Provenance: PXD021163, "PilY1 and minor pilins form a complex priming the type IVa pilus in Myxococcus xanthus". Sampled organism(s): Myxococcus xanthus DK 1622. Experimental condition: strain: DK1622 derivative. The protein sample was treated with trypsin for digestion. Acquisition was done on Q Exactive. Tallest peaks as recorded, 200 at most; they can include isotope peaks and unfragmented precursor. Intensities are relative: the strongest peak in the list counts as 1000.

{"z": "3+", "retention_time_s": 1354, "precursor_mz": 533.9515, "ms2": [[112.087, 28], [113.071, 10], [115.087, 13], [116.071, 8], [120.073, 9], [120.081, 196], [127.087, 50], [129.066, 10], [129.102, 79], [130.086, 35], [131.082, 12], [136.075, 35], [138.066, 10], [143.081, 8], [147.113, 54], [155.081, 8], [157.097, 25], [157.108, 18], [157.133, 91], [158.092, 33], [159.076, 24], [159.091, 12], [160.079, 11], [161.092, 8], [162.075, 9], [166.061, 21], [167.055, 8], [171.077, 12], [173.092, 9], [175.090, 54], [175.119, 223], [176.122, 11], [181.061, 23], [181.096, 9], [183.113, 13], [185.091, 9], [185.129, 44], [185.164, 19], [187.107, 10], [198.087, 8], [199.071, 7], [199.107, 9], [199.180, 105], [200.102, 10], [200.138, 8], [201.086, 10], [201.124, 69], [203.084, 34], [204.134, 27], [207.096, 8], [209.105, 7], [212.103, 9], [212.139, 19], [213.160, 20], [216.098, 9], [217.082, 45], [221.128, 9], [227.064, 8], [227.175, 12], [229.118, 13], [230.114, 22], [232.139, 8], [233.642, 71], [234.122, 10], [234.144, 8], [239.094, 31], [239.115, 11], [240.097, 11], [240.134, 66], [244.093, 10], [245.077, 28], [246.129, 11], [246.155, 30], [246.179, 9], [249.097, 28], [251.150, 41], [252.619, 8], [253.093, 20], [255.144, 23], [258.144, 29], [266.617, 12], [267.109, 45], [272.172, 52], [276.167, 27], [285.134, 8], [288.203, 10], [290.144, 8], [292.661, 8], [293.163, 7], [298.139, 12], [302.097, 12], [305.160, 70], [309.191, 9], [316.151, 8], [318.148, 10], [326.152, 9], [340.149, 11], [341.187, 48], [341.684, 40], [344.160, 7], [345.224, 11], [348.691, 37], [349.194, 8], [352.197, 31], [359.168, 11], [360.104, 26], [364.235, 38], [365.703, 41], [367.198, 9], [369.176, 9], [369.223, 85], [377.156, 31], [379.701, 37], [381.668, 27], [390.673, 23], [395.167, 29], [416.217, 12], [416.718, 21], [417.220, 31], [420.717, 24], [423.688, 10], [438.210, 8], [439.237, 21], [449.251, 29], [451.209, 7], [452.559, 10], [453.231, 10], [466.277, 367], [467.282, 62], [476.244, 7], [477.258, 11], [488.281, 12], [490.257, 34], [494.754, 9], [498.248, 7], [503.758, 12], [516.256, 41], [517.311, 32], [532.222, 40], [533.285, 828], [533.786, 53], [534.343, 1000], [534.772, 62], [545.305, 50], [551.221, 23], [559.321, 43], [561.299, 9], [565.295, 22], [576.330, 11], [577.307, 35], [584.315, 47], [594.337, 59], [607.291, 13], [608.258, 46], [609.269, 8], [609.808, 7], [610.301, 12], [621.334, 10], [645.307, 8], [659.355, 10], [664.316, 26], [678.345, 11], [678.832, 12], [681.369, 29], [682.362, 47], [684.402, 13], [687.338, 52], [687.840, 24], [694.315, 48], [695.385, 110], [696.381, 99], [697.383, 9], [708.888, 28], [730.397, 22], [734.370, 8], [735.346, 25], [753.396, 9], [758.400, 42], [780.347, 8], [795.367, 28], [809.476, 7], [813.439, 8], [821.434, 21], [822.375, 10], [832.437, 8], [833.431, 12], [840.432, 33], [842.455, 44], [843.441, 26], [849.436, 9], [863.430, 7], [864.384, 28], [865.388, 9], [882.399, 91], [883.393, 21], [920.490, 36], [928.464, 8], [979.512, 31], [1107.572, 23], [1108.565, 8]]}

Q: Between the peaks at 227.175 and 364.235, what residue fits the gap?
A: Here the gap is 137.060, a match for histidine (H) with its residue mass of 137.059.

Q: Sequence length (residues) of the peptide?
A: 13 amino acid residues.

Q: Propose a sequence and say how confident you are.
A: LLHEQHFTQPPPR [0.99]

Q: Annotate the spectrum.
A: 466.277 = y4 | 175.119 = y1 | 120.081 = immonium F | 695.385 = y6 | 199.180 = a2 | 369.223 = y3 | 233.642 = y4++ | 467.282 = y4 iso1 | 594.337 = y5 | 272.172 = y2 | 687.338 = y11++ | 267.109 = int. HE | 842.455 = y7 | 758.400 = b6 | 251.150 = int. LH | 364.235 = b3 | 379.701 = b6++ | 577.307 = y5-NH3 | 490.257 = y8++ | 158.092 = y1-NH3 | 377.156 = int. HEQ-H2O | 979.512 = y8 | 352.197 = y3-NH3 | 449.251 = y4-NH3 | 395.167 = int. HEQ | 249.097 = int. HE-H2O | 112.087 = immonium R-NH3 | 687.840 = y11++ iso1 | 1107.572 = y9 | 255.144 = y2-NH3 | 730.397 = a6 | 230.114 = int. TQ | 157.108 = y1-H2O | 610.301 = y10-NH3++ | 503.758 = b8++ | 678.832 = y11-NH3++ | 227.175 = b2 | 176.122 = y1 iso1 | 239.115 = int. HE-CO | 621.334 = b5 | 453.231 = b7++ | 494.754 = b8-H2O++ | 212.103 = int. TQ-H2O | 285.134 = int. HF | 234.144 = y4++ iso1 | 609.808 = y10-H2O++
Looks chimeric with: DLSAHAELGR [z=2] - 229.118 = b2 | 232.139 = y2 | 316.151 = b3 | 345.224 = y3 | 545.305 = y5 | 682.362 = y6 | 753.396 = y7 | 840.432 = y8